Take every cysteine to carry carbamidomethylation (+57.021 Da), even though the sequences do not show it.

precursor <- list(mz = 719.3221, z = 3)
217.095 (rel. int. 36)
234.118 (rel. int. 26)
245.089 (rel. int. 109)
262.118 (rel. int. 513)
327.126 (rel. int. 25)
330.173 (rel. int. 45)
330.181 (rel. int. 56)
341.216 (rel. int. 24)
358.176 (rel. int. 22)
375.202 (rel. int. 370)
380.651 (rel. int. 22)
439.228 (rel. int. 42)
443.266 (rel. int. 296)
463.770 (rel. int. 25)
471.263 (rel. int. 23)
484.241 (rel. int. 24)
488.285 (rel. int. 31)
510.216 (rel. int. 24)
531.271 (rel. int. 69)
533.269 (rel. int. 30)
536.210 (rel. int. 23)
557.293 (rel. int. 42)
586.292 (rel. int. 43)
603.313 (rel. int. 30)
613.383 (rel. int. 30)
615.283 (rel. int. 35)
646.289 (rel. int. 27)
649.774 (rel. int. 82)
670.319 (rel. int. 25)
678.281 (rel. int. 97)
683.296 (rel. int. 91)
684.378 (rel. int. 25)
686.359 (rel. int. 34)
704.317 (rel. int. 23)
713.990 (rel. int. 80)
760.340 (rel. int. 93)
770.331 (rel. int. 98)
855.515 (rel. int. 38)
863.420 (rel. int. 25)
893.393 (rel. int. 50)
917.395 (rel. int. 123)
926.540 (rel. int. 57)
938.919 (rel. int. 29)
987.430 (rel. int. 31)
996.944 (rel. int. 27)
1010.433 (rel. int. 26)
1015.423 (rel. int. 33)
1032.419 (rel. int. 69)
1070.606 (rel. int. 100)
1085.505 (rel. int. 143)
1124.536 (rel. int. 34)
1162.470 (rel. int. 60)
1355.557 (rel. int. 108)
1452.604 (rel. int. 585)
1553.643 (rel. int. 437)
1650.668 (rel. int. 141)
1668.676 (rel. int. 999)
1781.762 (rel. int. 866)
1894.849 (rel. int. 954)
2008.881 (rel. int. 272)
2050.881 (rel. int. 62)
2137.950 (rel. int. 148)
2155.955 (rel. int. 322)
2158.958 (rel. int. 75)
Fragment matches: 439.228 y3 | 683.296 y5 | 770.331 y6 | 917.395 y7 | 1032.419 y8 | 649.774 y10²⁺ | 1355.557 y11 | 678.281 y11²⁺ | 1452.604 y12 | 1553.643 y13 | 1668.676 y14 | 1781.762 y15 | 1894.849 y16 | 2008.881 y17 | 262.118 b2 | 375.202 b3 | 488.285 b4 | 603.313 b5 | 1124.536 b10 | 1650.668 y14-H2O | 938.919 y16-H2O²⁺ | 245.089 b2-NH3 | 358.176 b3-NH3 | 471.263 b4-NH3 | 586.292 b5-NH3 | 686.359 b6-H2O | 2155.955 p | 341.216 int. NLL | 536.210 int. PGHED
Possible peptides:
- FNLLDTPGHEDFSEDTYR: firm
Modified residues: none
Cleavages seen: 13 of 17
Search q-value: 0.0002
Protein's organism: Caulobacter vibrioides
Measured neutral mass: 2154.944 Da

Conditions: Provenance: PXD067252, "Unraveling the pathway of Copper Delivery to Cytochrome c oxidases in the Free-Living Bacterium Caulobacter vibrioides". This one is from Caulobacter vibrioides NA1000. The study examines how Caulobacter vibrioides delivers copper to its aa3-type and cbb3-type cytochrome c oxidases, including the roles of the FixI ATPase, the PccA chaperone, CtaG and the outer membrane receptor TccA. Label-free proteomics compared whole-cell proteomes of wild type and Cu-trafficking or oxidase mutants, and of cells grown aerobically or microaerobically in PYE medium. Sample conditions: strain: NA1000; material: whole cells. The protease here was trypsin. The peptides were measured on timsTOF Pro.